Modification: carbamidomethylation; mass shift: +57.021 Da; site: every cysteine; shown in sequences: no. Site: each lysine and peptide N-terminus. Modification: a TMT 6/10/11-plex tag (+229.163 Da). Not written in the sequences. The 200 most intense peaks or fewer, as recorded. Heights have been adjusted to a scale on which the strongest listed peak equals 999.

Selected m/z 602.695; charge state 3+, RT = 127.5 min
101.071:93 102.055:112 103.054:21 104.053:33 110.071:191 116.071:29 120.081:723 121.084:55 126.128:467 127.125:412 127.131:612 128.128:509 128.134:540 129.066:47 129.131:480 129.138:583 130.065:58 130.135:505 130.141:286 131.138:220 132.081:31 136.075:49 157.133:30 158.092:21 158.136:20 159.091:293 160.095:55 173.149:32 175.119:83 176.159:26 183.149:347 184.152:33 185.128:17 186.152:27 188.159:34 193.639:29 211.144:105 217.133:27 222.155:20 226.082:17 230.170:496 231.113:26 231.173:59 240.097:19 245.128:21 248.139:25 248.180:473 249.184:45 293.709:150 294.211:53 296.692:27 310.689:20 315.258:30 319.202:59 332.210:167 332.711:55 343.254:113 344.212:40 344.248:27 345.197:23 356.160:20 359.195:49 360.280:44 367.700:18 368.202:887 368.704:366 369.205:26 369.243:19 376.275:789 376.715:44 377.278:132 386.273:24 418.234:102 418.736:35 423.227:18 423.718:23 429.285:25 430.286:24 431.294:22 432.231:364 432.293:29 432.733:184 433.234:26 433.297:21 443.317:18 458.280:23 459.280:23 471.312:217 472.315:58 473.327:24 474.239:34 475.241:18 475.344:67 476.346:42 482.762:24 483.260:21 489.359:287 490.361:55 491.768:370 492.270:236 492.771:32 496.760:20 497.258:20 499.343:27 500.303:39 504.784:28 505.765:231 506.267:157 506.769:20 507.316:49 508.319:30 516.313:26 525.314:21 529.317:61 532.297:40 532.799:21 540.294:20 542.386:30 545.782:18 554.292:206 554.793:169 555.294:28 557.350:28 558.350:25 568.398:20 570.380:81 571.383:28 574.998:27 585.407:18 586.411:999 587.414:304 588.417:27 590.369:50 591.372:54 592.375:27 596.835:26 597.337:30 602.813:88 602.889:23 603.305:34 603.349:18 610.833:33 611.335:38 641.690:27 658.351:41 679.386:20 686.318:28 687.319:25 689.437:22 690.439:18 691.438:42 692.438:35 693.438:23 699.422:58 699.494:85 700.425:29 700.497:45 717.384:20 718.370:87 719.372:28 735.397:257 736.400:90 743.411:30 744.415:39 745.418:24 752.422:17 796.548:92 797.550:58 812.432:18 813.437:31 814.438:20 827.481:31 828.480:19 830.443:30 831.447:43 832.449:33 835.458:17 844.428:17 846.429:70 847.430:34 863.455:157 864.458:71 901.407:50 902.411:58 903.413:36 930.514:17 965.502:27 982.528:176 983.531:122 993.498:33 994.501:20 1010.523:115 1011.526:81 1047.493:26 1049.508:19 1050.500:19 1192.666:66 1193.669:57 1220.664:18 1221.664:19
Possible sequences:
* RFSDQFPLPLK - 99%
PTMs: only the fixed ones
Share of listed intensity explained: 71%
Source protein: Transportin-1 (Tnpo1, Q8BFY9)
Protein positions: 879-889
Order not shown by the fragments: F2-S3
Assignments:
- immonium Q, 101.071
- immonium F, 120.081
- immonium F isotope, 121.084
- reporter ion, 126.128
- reporter ion, 127.125
- reporter ion, 127.131
- reporter ion, 128.128
- reporter ion, 128.134
- reporter ion, 129.131
- reporter ion, 129.138
- reporter ion, 130.135
- reporter ion, 130.141
- reporter ion, 131.138
- internal PL-CO, 183.149
- internal PL-CO isotope, 184.152
- b1²⁺, 193.639
- internal PL, 211.144
- internal FP-CO, 217.133
- cleaved tag, 230.170
- cleaved tag isotope, 231.173
- internal FP, 245.128
- y3²⁺, 293.709
- y3²⁺ isotope, 294.211
- b3²⁺, 310.689
- b4-H2O²⁺, 359.195
- b4²⁺, 368.202
- b4²⁺ isotope, 368.704
- b4²⁺ 2nd isotope, 369.205
- y1, 376.275
- y1 isotope, 377.278
- b1, 386.273
- b5-H2O²⁺, 423.227
- b5-NH3²⁺, 423.718
- b5²⁺, 432.231
- b5²⁺ isotope, 432.733
- b5²⁺ 2nd isotope, 433.234
- y2, 489.359
- y2 isotope, 490.361
- b6-H2O²⁺, 496.760
- b6-H2O²⁺ isotope, 497.258
- b6²⁺, 505.765
- b6²⁺ isotope, 506.267
- b6²⁺ 2nd isotope, 506.769
- b2-NH3, 516.313
- b7-NH3²⁺, 545.782
- b7²⁺, 554.292
- b7²⁺ isotope, 554.793
- b7²⁺ 2nd isotope, 555.294
- y3-H2O, 568.398
- y3, 586.411
- y3 isotope, 587.414
- y3 2nd isotope, 588.417
- b8²⁺, 610.833
- b8²⁺ isotope, 611.335
- y4, 699.494
- y4 isotope, 700.497
- b4-H2O, 717.384
- b4-NH3, 718.370
- b4-NH3 isotope, 719.372
- b4, 735.397
- b4 isotope, 736.400
- y5, 796.548
- y5 isotope, 797.550
- a5, 835.458
- b5-NH3, 846.429
- b5-NH3 isotope, 847.430
- b5, 863.455
- b5 isotope, 864.458
- a6, 982.528
- a6 isotope, 983.531
- b6-NH3, 993.498
- b6-NH3 isotope, 994.501
- b6, 1010.523
- b6 isotope, 1011.526
- a8, 1192.666
- a8 isotope, 1193.669
- b8, 1220.664
- b8 isotope, 1221.664

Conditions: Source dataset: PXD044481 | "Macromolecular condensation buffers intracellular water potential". This sample is of Mus musculus origin. Conditions of this sample: material: primary lung fibroblasts; tmt channels: control, hypoosmotic, hyperosmotic, low temperature, high temperature (duplicates) mixed in one run. Cleaved with trypsin. The mass spectrometer used was Q Exactive, with HCD as the fragmentation method.